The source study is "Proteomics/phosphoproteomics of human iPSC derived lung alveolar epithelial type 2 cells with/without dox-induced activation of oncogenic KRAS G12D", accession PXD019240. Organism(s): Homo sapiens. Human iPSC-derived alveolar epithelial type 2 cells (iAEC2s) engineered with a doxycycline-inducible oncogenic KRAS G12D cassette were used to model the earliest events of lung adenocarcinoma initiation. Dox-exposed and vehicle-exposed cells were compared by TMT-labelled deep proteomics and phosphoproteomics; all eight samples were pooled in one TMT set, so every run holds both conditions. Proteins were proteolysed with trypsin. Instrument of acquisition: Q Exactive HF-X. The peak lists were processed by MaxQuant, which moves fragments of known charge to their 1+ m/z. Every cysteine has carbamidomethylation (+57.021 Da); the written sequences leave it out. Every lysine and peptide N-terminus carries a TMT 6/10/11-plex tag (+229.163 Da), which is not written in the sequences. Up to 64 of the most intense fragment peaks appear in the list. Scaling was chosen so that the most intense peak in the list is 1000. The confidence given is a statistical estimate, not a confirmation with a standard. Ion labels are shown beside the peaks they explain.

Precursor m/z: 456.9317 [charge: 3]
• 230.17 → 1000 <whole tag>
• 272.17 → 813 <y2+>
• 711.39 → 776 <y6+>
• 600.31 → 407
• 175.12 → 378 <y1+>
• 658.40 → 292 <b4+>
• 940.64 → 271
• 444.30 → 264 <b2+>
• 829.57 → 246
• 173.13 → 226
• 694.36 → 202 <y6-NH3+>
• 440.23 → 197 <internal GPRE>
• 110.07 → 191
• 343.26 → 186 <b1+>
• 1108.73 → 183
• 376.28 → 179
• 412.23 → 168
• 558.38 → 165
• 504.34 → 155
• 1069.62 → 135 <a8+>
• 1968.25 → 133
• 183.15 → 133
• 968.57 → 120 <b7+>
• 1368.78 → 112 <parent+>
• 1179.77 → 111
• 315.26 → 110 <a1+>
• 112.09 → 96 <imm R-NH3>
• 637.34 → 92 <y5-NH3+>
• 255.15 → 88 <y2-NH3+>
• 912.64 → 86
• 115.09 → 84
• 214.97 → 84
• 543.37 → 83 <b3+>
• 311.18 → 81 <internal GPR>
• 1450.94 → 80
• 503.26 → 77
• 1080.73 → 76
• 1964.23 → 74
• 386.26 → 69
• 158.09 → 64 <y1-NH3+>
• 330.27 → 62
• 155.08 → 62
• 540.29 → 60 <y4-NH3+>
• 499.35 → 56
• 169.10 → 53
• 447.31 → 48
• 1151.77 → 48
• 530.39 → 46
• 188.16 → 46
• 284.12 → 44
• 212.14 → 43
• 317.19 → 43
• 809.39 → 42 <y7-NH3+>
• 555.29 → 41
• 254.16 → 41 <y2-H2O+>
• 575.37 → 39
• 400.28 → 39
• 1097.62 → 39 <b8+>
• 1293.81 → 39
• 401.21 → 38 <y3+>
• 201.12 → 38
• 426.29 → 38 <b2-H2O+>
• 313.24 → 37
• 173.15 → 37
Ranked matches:
#1 ITVDGPREPR 99%
Modified residues: only the fixed ones
Error: +0.6 ppm
Cleavages seen: 7 of 9
Source protein: Runt-related transcription factor 1 (RUNX1, Q01196)
Protein positions: 168-177
Organism: Homo sapiens
Precursor neutral mass: 1367.773 Da
Residues the ladder does not order: G5-R7